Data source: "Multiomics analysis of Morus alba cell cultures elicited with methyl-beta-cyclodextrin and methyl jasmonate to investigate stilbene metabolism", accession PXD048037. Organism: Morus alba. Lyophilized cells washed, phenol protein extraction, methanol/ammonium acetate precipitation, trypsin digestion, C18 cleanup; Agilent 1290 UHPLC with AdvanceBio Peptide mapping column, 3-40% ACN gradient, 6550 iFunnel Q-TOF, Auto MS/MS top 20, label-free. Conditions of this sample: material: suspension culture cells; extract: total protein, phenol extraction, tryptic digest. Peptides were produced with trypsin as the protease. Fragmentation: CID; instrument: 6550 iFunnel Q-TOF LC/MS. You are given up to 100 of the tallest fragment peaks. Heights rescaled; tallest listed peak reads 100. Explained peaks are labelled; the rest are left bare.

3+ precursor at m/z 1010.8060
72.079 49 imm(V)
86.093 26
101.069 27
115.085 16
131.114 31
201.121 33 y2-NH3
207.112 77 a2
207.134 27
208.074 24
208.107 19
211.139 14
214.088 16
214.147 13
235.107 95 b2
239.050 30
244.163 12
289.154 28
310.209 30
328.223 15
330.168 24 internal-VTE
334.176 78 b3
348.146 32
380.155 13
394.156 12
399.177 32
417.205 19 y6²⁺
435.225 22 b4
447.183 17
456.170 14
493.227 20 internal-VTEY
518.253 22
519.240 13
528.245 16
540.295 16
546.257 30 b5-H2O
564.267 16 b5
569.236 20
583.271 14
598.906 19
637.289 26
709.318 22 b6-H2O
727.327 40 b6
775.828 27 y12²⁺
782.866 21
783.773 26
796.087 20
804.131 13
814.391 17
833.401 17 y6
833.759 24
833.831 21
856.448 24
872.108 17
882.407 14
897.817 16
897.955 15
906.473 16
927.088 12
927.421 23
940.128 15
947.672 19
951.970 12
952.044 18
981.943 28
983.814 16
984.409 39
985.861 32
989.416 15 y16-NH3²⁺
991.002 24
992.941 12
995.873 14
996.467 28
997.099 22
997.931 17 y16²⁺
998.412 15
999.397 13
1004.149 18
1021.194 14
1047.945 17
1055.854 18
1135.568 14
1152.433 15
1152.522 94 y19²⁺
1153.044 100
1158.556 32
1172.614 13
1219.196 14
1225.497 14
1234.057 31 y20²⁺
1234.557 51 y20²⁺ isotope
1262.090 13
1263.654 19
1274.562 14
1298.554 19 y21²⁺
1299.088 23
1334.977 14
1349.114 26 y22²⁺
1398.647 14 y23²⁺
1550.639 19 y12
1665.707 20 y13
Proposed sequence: SFVTEYPIVSIEDPFDQDDWEHYAK
ID confidence: 0.90
Elemental formula: C140H192N30O46 | Share of listed intensity explained: 36% | Neutral mass: 3029.396 Da | Order not fixed by the main ion series: S1-F2, P7-V9, S10-E12, P14-D19, W20-K25